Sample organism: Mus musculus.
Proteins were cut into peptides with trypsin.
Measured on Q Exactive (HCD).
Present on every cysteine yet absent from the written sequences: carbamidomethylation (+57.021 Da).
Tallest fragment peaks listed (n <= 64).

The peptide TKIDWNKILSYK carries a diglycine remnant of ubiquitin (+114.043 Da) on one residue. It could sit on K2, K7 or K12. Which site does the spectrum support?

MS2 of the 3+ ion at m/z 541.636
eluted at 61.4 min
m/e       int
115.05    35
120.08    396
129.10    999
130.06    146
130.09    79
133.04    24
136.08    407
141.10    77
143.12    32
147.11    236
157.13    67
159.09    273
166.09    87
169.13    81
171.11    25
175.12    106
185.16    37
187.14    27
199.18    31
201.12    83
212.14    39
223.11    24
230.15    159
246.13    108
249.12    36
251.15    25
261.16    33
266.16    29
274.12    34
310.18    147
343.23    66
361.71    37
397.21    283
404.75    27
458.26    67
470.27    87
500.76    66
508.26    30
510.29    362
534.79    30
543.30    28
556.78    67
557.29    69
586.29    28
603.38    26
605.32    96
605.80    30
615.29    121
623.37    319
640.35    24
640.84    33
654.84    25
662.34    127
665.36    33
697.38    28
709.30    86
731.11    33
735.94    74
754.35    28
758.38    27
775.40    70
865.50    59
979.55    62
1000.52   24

K7 accounts for b(2) at 230.15, b(3) at 343.23 and b(4) at 458.26, which K2 cannot do. The fragment evidence, y(3) at 397.21, y(4) at 510.29 and y(5) at 623.37, agrees with K7 but not with K12. The site turns out to be K7: TKIDWNK(gg)ILSYK.

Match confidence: 99%
Ions assigned:
147.11: y(1)
310.18: y(2)
397.21: y(3)
510.29: y(4)
623.37: y(5)
865.50: y(6)
979.55: y(7)
640.84: y(9)++
697.38: y(10)++
230.15: b(2)
343.23: b(3)
458.26: b(4)
758.38: b(6)
1000.52: b(7)
500.76: b(7)++
129.10: y(1)-H2O
130.09: y(1)-NH3
212.14: b(2)-H2O
201.12: internal-LS
470.27: internal-NK(gg)I
136.08: imm. Y
159.09: imm. W